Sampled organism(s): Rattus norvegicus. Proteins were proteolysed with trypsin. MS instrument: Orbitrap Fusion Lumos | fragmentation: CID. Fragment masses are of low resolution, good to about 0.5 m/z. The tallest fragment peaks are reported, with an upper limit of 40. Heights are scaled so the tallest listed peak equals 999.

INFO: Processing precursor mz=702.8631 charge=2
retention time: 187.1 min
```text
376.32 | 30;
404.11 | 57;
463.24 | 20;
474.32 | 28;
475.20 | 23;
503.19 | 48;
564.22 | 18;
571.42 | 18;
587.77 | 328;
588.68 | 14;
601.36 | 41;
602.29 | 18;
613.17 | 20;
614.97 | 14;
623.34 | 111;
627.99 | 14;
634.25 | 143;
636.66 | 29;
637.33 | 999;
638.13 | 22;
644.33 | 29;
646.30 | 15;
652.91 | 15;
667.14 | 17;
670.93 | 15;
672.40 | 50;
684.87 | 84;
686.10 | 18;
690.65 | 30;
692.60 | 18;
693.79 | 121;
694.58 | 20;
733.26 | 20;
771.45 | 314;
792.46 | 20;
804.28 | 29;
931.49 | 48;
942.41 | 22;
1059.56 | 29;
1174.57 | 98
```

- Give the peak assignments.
  474.32 y4; 634.25 y5 +C[+57.0215]; 733.26 y6 +V; 804.28 y7 +A; 601.36 b3 +[+229.1629]-ELE; 672.40 b4 +A; 771.45 b5 +V; 931.49 b6 +C[+57.0215]; 1059.56 b7 +Q; 1174.57 b8 +D; 644.33 a4; 693.79 precursor-H2O²⁺; 602.29 b3 iso1

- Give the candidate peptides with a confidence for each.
  [+229.1629]-ELEAVC[+57.0215]QDVL
Confidence: 99%